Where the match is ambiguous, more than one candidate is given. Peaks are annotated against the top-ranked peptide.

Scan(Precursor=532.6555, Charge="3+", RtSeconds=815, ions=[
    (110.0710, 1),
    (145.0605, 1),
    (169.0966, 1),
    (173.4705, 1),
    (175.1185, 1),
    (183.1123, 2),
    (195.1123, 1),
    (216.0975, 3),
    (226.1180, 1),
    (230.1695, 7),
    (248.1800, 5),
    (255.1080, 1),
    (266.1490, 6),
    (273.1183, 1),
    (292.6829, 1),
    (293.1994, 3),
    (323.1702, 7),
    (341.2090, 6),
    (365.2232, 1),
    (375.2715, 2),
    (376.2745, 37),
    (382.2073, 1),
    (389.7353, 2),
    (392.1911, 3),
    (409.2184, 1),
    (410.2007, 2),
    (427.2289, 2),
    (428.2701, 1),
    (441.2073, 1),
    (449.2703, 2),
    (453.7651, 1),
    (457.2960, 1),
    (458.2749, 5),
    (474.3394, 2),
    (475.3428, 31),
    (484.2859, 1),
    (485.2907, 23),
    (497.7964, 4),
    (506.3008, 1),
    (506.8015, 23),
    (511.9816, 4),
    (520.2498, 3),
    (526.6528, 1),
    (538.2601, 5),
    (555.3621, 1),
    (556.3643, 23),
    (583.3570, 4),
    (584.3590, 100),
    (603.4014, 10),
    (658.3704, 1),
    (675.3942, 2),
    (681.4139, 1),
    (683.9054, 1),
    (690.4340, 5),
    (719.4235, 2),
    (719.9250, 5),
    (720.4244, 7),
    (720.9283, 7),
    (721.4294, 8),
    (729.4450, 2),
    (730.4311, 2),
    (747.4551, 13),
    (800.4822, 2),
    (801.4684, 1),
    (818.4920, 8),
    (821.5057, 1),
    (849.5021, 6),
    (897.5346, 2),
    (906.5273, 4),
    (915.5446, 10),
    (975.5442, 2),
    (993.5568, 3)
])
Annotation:
y1 376.2745
y2 475.3428
y3 603.4014
y4 690.4340
y5 747.4551
y6 818.4920
y7 915.5446
y7++ 458.2749
y8++ 506.8015
b2 428.2701
b3 485.2907
b4 584.3590
b5 681.4139
b7 849.5021
b8 906.5273
b9 993.5568
y5-H2O 729.4450
y5-NH3 730.4311
y5-H2O++ 365.2232
y6-H2O 800.4822
y6-NH3 801.4684
y7-H2O 897.5346
y7-H2O++ 449.2703
y8-H2O++ 497.7964
b9-H2O 975.5442
a3 457.2960
a4 556.3643
a7 821.5057
prec-H2O+++ 526.6528
internal GS 145.0605
internal PA 169.0966
internal PP 195.1123
internal SQ 216.0975
internal PAG 226.1180
internal GSQ-H2O 255.1080
internal PPA 266.1490
internal GSQ 273.1183
internal PPAG 323.1702
internal PPAGS 410.2007
internal PAGSQ 441.2073
internal PPAGSQ 538.2601
tag ion 230.1695
Peptide call: [TMT6plex]-PTGVPPAGSQVK[TMT6plex]
Probability correct: 0.99
Other contenders: none found
Modified residues: a TMT 6/10/11-plex tag on the N-terminus and a TMT 6/10/11-plex tag on K12 | Molecular formula: C66[13C]8H124N16[15N]2O20 | Calculated mass: 1594.9448 Da | Share of listed intensity explained: 81% | Backbone bonds with an ion: 10 of 11 | Protein: Bys1 family protein (CTHT_0027570, G0S763) | Residues: 129-140 | Species: Chaetomium thermophilum | Measured neutral mass: 1594.945 Da

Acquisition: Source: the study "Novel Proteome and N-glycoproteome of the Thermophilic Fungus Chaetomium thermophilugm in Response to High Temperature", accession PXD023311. organism=Thermochaetoides thermophila. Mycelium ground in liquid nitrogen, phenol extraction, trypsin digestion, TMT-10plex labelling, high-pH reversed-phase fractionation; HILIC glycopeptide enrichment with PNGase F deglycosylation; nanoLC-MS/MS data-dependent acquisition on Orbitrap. Recorded for this sample: strain: CGMCC 3.17990; material: mycelium; medium: CCM medium; time: 3 days growth; temperature: 30, 50 and 55 °C mixed in one TMT set; fraction: 14. Enzyme used for proteolysis: trypsin. Instrument: Q Exactive Plus, HCD.